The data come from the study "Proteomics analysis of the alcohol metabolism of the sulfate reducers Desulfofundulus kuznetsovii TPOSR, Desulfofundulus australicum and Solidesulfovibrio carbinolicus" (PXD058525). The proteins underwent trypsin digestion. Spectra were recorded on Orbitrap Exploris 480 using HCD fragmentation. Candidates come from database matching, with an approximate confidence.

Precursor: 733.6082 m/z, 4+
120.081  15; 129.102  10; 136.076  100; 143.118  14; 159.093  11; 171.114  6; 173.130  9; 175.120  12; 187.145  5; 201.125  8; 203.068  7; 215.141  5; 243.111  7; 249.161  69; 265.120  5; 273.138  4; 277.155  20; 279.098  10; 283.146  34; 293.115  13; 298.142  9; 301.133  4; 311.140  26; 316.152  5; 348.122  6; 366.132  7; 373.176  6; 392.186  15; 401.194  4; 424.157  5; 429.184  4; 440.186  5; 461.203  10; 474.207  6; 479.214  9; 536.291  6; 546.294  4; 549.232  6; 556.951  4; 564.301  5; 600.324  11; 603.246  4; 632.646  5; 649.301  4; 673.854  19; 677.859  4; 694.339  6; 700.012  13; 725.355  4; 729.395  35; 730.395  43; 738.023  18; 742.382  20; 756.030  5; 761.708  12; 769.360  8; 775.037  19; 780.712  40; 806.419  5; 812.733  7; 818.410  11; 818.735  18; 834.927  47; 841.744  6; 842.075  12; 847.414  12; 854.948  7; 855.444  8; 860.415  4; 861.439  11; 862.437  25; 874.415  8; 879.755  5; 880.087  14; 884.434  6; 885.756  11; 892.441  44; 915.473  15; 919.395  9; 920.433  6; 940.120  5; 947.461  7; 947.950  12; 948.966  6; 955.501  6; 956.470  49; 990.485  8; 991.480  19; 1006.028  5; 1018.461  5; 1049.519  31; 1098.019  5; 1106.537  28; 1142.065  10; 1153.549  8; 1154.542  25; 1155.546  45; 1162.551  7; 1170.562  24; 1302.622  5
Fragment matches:
120.08: immonium F
136.08: immonium Y
143.12: LG-CO internal
159.09: immonium W
171.11: LG internal
173.13: SL-CO internal
175.12: y1+
201.13: SL internal
203.07: DS internal
243.11: GAN internal
249.16: a2+
273.14: NW-CO internal
277.16: b2+
279.10: YD internal
298.14: DSL-H2O internal
301.13: NW internal
316.15: DSL internal
348.12: YDS-H2O internal
366.13: YDS internal
373.18: DSLG internal
392.19: b3+
401.19: y7-NH3++
461.20: b4-H2O+
479.21: b4+
536.29: y9++
556.95: y14+++
600.32: y10++
673.85: y11++
700.01: y17+++
738.02: y18+++
742.38: y12++
761.71: y19+++
780.71: y20+++
806.42: y13++
818.41: y7+
834.93: y14++
847.41: y22+++
885.76: y23+++
892.44: y15++
915.47: y8+
940.12: y24+++
947.46: y16-H2O++
947.95: y16-NH3++
956.47: y16++
1049.52: y17++
1098.02: y18-NH3++
1106.54: y18++
1142.07: y19++
1170.56: y20++
Peptide call: LYDSLGANWQDGQHFQRPPGFENVR 0.99
Mods: none
Calculated mass: 2930.3848 Da
Mass error: +6.4 ppm
Share of listed intensity explained: 60%